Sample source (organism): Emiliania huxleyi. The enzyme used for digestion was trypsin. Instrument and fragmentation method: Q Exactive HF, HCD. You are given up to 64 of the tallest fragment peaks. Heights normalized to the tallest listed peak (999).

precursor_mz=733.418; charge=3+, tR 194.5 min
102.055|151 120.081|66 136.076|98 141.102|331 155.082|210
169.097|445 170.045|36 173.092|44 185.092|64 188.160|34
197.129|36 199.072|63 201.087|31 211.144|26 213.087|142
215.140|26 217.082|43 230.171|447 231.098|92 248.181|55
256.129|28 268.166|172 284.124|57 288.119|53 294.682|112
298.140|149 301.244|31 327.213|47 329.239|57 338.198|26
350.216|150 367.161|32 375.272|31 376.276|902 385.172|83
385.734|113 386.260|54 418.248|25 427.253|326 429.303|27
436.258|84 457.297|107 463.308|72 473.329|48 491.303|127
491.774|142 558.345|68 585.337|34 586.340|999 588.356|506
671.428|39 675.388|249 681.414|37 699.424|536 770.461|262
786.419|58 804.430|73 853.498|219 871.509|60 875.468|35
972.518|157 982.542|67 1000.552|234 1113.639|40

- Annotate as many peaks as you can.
  y1: 376.28
y2: 491.30
y3: 588.36
y3²⁺: 294.68
y4: 675.39
y4²⁺: 338.20
y5: 804.43
y6: 875.47
y7: 972.52
b1: 329.24
b2: 386.26
b3: 457.30
b4: 586.34
b5: 699.42
b6: 770.46
b7: 871.51
b8: 1000.55
b9: 1113.64
y5-H2O: 786.42
b5-H2O: 681.41
b7-H2O: 853.50
b8-H2O: 982.54
a1: 301.24
a3: 429.30
a4: 558.35
a5: 671.43
int PA-CO: 141.10
int AT-H2O: 155.08
int PA: 169.10
int AT: 173.09
int SP: 185.09
int ES-H2O: 199.07
int AE: 201.09
int LP: 211.14
int PD: 213.09
int ES: 217.08
int TE: 231.10
int AES: 288.12
int PAE: 298.14
int PAES: 385.17
imm E: 102.06
tag ion: 230.17

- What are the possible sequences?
  1. (tmt)-VGAEIATELLPAESPDK(tmt) (near certain, 99%)

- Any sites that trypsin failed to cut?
  The peptide contains none.